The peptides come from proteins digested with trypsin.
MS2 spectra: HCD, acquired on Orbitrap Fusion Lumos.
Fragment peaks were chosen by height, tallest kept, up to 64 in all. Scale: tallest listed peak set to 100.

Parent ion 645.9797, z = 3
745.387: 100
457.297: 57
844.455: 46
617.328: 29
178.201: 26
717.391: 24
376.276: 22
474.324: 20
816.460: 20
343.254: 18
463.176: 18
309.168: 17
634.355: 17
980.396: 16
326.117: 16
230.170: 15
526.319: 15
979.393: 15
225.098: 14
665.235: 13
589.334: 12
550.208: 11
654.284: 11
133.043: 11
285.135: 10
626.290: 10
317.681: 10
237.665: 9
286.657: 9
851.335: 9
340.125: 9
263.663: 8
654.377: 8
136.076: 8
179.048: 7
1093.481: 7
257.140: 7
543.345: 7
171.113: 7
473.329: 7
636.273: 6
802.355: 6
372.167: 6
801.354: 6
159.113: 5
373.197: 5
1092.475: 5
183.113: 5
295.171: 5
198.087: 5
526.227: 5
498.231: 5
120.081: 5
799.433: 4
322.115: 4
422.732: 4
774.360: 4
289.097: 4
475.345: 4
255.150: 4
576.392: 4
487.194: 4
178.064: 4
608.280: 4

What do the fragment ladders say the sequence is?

Precursor record: m/z 645.9797 | charge 3+ | neutral mass 1934.917 Da.

y series, read from the C-terminus, beginning at water plus a proton (19.018):
y1 179.048: +160.030 = C(+57.02)
y2 326.117: +147.069 = F
y3 463.176: +137.059 = H
y4 550.208: +87.032 = S
y5 665.235: +115.027 = D
y7 851.335: +186.100 = maybe S + V; order not shown
y ion 979.393: +128.058 = maybe Q, or A + G; order not shown
y ion 1092.475: +113.082 = L/I
From the last y ion to the intact peptide (MH+): 843.45 = a gap (residues unknown)

From a start of one proton (1.007), the b ions read from the N-terminal end:
b1 343.254: +342.247 = L/I with the terminal +229.16
b2 457.297: +114.043 = N
b3 617.328: +160.031 = C(+57.02)
b4 745.387: +128.059 = Q
b5 844.455: +99.068 = V

That gives [TMT6plex]-LNC[Carbamidomethyl]QVL<gap 128.058><gap 186.100>DSHFC[Carbamidomethyl]; these steps do not settle the rest. Leu and Ile weigh the same, so both are written L.

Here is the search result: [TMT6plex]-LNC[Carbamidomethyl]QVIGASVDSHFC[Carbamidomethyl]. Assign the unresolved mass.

128.058 = GA (calculated 128.059)
186.100 = SV (calculated 186.100)
Whole peptide: calculated 1934.918 Da, measured 1934.917.

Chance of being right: 0.99
Explained peaks: b4 = 745.387, b2 = 457.297, b5 = 844.455, b3 = 617.328, a4 = 717.391, a5 = 816.460, b1 = 343.254, y3 = 463.176, y9 iso1 = 980.396, y2 = 326.117, tag ion = 230.170, y9 = 979.393, internal SH = 225.098, y5 = 665.235, a3 = 589.334, y4 = 550.208, immonium C(cam) = 133.043, internal HF = 285.135, y7 = 851.335, internal DSH = 340.125, y1 = 179.048, internal HF-CO = 257.140, internal IG = 171.113, internal SHF = 372.167, y10 = 1092.475, immonium F = 120.081, internal DSH-H2O = 322.115, internal C[Carbamidomethyl]Q = 289.097, internal DSHF = 487.194